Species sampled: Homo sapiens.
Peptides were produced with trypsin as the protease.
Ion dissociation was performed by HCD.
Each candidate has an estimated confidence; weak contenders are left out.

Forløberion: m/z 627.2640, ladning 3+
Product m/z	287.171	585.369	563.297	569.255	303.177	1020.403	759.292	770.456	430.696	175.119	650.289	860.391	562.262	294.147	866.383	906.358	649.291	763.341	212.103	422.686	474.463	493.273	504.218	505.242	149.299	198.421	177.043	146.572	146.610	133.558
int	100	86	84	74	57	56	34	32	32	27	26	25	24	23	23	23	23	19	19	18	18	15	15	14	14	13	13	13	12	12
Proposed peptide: [+43.0058]-STSHTSDFNPNSGSDQR
Confidence in the match: very strong
Molecular formula: C73H110N26O33 | Calculated mass: 1878.7729 Da | Mass error: -1.4 ppm | Share of listed intensity explained: 35% | Backbone bonds with an ion: 9 of 16 | From protein: Ataxin-2 (ATXN2, Q99700) | Protein's organism: Homo sapiens
Annotation: y2+ (303.18), b9+ (1020.40), b7+ (759.29), y8++ (430.70), y1+ (175.12), y8+ (860.39), y5+ (562.26), b8+ (906.36), y6+ (649.29), y7+ (763.34), y4+ (505.24)